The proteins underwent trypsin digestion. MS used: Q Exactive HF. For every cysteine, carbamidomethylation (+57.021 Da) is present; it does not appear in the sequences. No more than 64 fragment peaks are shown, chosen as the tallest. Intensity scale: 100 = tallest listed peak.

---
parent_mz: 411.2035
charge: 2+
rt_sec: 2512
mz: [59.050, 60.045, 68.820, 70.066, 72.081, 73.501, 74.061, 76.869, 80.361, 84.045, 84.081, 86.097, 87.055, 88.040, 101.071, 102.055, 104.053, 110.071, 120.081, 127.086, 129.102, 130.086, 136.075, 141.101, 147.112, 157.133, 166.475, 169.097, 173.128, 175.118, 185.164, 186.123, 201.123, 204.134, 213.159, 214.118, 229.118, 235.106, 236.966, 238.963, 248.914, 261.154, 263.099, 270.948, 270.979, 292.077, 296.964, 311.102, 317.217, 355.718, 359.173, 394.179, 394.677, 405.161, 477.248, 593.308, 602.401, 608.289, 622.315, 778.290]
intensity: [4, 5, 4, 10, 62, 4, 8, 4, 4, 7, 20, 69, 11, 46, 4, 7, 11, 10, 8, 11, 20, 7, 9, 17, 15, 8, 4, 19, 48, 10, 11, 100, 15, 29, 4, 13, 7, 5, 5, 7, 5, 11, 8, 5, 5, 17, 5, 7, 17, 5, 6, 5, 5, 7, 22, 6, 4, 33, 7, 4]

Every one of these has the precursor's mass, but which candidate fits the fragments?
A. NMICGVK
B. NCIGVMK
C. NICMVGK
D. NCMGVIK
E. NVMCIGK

Candidate E. Per candidate, the matched b and y ions number 2 for A, 1 for B, 2 for C, 1 for D and 6 for E.

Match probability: 99%
Fragment annotation:
186.123: a2
86.097: Imm-L/I
72.081: Imm-V
608.289: y5
204.134: y2
477.248: y4
84.081: Imm-K-NH3
129.102: y1-H2O
317.217: y3
292.077: internal MC
147.112: y1
214.118: b2
104.053: Imm-M
87.055: a1
405.161: internal MCI
130.086: y1-NH3